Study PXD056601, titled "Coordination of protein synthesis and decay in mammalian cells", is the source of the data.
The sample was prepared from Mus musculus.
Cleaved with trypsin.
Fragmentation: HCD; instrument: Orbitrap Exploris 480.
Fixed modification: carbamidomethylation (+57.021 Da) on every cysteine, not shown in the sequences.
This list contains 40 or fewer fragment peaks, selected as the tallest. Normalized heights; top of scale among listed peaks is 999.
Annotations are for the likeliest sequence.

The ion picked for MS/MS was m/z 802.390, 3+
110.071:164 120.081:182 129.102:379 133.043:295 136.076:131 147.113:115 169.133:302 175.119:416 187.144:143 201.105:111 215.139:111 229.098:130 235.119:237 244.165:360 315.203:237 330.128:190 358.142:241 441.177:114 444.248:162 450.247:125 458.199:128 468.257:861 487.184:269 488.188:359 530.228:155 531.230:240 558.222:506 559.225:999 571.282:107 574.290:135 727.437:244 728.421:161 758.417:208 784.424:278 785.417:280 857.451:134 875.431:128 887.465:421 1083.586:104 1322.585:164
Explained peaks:
y1 +K: 147.113
y4 +PHS: 468.257
y7 +EFI: 857.451
y11: 1322.585
b4: 444.248
b7 +LGL: 727.437
b8 +C: 887.465
b10 +PV: 1083.586
y1-18: 129.102
y4-18: 450.247
imm. H: 110.071
imm. F: 120.081
imm. C(cam): 133.043
Best match: KLDSLGLCPVSCSMEFIPHSK (probable)
Modifications: only the fixed ones; Bond coverage: 7 of 20; Protein's organism: Mus musculus; Neutral mass: 2404.148 Da; Order not fixed by the main ion series: K1-S4, L5-L7, P9-V10, S11-M14, E15-I17, P18-S20